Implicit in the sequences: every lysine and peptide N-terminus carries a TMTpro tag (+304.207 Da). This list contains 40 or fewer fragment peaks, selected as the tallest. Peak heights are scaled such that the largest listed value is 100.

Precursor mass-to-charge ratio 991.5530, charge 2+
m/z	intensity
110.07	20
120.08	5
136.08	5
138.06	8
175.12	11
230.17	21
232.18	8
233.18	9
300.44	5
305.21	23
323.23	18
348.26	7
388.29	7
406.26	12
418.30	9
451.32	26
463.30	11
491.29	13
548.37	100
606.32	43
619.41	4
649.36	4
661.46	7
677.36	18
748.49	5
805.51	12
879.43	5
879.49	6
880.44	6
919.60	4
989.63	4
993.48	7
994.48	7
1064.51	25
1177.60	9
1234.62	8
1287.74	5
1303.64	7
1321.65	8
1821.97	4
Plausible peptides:
- WDAW(+15.99)NALGSLPK 0.90
Molecular formula: C80[13C]14H142N18[15N]4O24 | Intensity explained: 69% | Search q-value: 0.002 | Protein match: Enoyl-CoA delta isomerase 2 (ECI2, O75521) | Residues: 93-104 | Measured neutral mass: 1981.091 Da | Order not fixed by the main ion series: none
Fragment matches: 548.37 y2; 606.32 b2; 451.32 y1; 1064.51 b6; 305.21 tag ion; 677.36 b3; 491.29 b1; 805.51 y5; 463.30 a1; 1177.60 b7; 1321.65 b9; 1234.62 b8; 661.46 y3; 994.48 b5 isotope; 993.48 b5; 1303.64 b9-H2O; 880.44 b4 isotope; 748.49 y4; 879.43 b4; 1287.74 y9-H2O; 649.36 a3; 989.63 y7

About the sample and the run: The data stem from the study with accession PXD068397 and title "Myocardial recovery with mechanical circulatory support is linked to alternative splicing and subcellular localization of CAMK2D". Sample from Homo sapiens. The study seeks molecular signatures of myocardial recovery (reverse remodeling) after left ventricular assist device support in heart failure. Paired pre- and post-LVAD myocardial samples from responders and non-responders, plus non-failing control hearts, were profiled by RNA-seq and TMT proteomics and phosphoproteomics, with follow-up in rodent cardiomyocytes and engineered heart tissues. The proteins were cleaved with trypsin. Tandem mass spectra were obtained on Q Exactive HF-X. Note that fragments of known charge are reported as if singly charged.